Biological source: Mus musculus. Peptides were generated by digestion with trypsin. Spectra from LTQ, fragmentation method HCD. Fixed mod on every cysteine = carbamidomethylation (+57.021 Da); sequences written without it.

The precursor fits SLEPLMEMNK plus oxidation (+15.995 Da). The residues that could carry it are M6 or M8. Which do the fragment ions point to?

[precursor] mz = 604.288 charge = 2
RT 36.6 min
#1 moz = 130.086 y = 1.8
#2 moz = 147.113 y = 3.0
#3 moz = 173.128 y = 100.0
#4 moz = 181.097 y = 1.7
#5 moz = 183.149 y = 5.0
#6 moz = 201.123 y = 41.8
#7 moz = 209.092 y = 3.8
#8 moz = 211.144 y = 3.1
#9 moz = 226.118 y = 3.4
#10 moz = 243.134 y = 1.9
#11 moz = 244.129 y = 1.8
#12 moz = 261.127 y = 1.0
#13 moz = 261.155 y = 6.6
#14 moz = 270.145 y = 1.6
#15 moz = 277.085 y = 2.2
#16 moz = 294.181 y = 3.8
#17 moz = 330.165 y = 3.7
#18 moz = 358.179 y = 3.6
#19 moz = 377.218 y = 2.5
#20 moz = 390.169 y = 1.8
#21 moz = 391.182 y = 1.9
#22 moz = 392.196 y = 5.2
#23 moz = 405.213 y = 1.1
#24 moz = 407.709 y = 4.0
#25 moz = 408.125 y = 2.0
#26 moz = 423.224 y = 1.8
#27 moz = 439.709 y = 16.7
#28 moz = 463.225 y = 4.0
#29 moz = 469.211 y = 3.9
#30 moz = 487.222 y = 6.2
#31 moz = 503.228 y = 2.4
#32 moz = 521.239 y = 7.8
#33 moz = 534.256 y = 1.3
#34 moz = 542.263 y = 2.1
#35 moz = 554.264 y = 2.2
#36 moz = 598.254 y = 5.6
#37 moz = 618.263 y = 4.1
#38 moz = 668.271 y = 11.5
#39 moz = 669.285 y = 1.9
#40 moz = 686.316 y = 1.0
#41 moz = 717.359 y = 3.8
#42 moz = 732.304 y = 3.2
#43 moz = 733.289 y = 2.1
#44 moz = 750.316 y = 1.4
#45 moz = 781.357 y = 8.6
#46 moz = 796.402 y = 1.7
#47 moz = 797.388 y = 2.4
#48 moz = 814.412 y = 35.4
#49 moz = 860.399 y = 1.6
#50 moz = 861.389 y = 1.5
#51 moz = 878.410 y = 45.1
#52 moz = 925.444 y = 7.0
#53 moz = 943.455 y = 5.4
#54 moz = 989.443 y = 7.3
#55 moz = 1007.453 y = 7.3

Ion(s) y3 at 392.196 and y4 at 521.239: match for M6, no match for M8. SLEPLM[Oxidation]EMNK, modified at M6.

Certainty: 99%
Peak assignments: 130.086 [y1-NH3], 147.113 [y1], 173.128 [a2], 183.149 [int. PL-CO], 201.123 [b2], 211.144 [int. PL], 243.134 [int. LE], 244.129 [y2-NH3], 261.127 [int. LM[Oxidation]], 261.155 [y2], 277.085 [int. M[Oxidation]E], 330.165 [b3], 358.179 [int. PLM[Oxidation]], 390.169 [int. LM[Oxidation]E], 391.182 [y6²⁺], 392.196 [y3], 407.709 [y7-CH4SO²⁺], 408.125 [int. M[Oxidation]EM], 439.709 [y7²⁺], 487.222 [int. EPLM[Oxidation]], 503.228 [y4-H2O], 521.239 [y4], 618.263 [int. PLM[Oxidation]EM], 668.271 [y5], 717.359 [y6-CH4SO], 732.304 [int. PLM[Oxidation]EMN], 781.357 [y6], 814.412 [y7-CH4SO], 860.399 [y7-H2O], 861.389 [y7-NH3], 878.410 [y7], 943.455 [y8-CH4SO], 989.443 [y8-H2O], 1007.453 [y8]